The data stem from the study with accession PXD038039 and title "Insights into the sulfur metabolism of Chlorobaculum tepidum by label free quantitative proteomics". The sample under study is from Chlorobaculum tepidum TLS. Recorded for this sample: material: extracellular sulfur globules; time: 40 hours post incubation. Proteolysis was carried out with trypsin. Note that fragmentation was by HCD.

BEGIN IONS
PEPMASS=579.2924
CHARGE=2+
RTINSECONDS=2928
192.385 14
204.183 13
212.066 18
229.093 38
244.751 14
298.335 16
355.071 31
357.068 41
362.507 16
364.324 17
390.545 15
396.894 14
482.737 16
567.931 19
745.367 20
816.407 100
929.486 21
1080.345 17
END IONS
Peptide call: NNIAM(diox)LFFR - about even, 40%
Measured neutral mass: 1156.570 Da
Assignments: b(2)-NH3 212.066, b(2) 229.093, y(5) 745.367, y(6) 816.407, y(7) 929.486